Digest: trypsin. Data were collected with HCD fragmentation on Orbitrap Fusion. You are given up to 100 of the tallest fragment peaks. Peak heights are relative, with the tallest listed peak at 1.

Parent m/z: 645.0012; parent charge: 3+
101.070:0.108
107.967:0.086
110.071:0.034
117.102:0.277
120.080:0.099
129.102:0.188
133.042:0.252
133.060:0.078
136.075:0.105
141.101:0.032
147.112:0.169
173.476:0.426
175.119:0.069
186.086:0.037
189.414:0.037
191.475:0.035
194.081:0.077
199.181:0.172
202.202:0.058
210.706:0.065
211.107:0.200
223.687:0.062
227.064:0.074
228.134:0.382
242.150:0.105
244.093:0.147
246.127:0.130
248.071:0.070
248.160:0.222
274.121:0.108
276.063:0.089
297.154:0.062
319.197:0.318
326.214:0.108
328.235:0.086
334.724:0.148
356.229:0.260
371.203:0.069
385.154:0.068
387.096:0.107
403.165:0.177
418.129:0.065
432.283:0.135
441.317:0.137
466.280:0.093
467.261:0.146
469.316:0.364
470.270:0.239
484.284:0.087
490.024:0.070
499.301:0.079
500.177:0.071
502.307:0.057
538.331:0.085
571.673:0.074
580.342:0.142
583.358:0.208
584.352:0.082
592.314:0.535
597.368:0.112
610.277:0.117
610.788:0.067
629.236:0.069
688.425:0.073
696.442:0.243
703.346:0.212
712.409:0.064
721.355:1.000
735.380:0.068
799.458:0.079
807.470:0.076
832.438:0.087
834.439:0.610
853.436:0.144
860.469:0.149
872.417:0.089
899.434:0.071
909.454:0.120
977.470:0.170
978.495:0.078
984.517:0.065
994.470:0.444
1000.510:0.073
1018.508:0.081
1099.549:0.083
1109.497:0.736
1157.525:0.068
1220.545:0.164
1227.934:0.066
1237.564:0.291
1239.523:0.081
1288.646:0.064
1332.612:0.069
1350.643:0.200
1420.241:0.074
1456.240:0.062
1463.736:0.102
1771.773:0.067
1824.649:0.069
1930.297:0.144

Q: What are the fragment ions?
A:
147.112	y_1 +K
248.160	y_2 +T
319.197	y_3 +A
432.283	y_4 +L
592.314	y_5 +C(cam)
721.355	y_6 +E
834.439	y_7 +L
994.470	y_8 +C(cam)
1109.497	y_9 +D
1237.564	y_10 +Q
1350.643	y_11 +I
1463.736	y_12 +L
853.436	y_13^2 +K(gg)
228.134	b_2 +VQ
470.270	b_3 +K(gg)
583.358	b_4 +L
696.442	b_5 +I
1099.549	b_8 +QDC(cam)
129.102	y_1-H2O
703.346	y_6-H2O
1220.545	y_10-NH3
610.277	y_10-H2O^2
1332.612	y_11-H2O
211.107	b_2-NH3
807.470	b_6-NH3
242.150	internal IQ
244.093	internal QD
246.127	internal C(cam)L-CO
248.071	internal DC(cam)-CO
274.121	internal C(cam)L
276.063	internal DC(cam)
328.235	internal K(gg)L-CO
356.229	internal K(gg)L
371.203	internal QK(gg)
385.154	internal C(cam)LE-H2O
403.165	internal C(cam)LE
469.316	internal K(gg)LI
597.368	internal QK(gg)LI
101.070	imm(Q)
133.042	imm(C(cam))

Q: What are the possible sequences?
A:
* VQK(gg)LIQDC(cam)LEC(cam)LATK | 99%

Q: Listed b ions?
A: b2, b3, b4, b5 and b8.

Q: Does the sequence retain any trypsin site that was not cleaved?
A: Count: 0.

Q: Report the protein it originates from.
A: Tripartite motif-containing protein 14 (Trim14, Q8BVW3), residues 66 to 80.